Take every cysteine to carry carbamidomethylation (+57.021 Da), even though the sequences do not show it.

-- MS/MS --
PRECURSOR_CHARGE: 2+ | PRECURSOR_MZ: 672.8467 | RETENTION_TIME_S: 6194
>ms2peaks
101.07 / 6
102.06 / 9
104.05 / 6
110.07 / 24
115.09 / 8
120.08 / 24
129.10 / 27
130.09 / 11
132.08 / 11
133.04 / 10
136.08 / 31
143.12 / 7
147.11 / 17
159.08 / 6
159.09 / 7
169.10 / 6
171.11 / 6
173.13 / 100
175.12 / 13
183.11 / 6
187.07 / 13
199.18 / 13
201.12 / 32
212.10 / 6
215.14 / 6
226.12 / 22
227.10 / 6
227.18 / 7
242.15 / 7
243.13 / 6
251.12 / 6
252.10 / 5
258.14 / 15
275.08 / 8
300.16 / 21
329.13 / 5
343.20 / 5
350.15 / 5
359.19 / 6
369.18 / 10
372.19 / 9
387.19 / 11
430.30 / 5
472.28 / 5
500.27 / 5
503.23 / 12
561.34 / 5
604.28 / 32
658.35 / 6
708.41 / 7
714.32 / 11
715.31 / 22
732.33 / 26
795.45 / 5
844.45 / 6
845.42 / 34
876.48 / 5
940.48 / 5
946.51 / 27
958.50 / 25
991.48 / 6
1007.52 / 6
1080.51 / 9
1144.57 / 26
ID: SLGELIQTMN(-17.03)GAK [medium, 70%]
Measured neutral mass: 1343.679 Da
Labelled peaks:
m/z 101.07: Imm-Q
m/z 102.06: Imm-E
m/z 104.05: Imm-M
m/z 129.10: y1-H2O
m/z 130.09: y1-NH3
m/z 143.12: internal-LG-CO
m/z 147.11: y1
m/z 159.08: internal-GE-CO
m/z 171.11: internal-LG
m/z 173.13: a2
m/z 183.11: b2-H2O
m/z 187.07: internal-GE
m/z 199.18: internal-LI-CO
m/z 201.12: b2
m/z 215.14: internal-EL-CO
m/z 227.18: internal-LI
m/z 242.15: internal-IQ
m/z 243.13: internal-EL
m/z 258.14: b3
m/z 300.16: internal-LGE
m/z 343.20: internal-IQT
m/z 359.19: a4
m/z 369.18: b4-H2O
m/z 372.19: y4
m/z 387.19: b4
m/z 472.28: a5
m/z 500.27: b5
m/z 503.23: y5
m/z 604.28: y6
m/z 714.32: y7-H2O
m/z 715.31: y7-NH3
m/z 732.33: y7
m/z 845.42: y8
m/z 958.50: y9
m/z 1144.57: y11

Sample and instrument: This sample is of Dicentrarchus labrax origin. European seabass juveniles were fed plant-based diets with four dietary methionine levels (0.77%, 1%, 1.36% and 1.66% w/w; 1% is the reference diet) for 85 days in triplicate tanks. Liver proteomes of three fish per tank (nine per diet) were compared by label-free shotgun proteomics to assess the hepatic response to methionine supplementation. Conditions of this sample: material: liver; time: 85 days of feeding. Digestion enzyme: trypsin. The instrument was Q Exactive.